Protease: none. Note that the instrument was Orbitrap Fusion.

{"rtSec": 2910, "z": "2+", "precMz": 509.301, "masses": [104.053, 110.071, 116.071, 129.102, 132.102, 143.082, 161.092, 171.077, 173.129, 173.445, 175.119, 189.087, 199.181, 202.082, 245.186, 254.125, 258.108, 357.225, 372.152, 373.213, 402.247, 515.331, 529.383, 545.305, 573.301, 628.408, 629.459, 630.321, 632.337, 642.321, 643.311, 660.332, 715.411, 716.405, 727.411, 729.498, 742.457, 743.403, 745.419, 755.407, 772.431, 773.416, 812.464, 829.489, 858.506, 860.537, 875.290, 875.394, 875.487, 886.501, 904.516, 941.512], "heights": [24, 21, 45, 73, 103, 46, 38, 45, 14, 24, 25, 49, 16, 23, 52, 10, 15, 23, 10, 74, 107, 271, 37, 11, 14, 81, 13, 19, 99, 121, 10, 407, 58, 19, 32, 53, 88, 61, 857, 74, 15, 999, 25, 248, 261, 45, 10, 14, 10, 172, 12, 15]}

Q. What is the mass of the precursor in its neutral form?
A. 1016.587 Da = 2 × (m/z − 1.00728).

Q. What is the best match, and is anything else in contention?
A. ISRESSLIL
Chance of being right: 99%

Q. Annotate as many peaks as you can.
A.
- y1 +L, 132.102
- y2 +I, 245.186
- y8, 904.516
- b3 +ISR, 357.225
- b5 +ES, 573.301
- b6 +S, 660.332
- b7 +L, 773.416
- b8 +I, 886.501
- b6-18, 642.321
- b6-17, 643.311
- b7-18, 755.407
- a2, 173.129
- a5, 545.305
- a6, 632.337
- a7, 745.419
- a8, 858.506
Likely co-fragmented peptide: STSNILNRL [z=2] - b2 189.087, y3 402.247, y4 515.331, y6 742.457, y7 829.489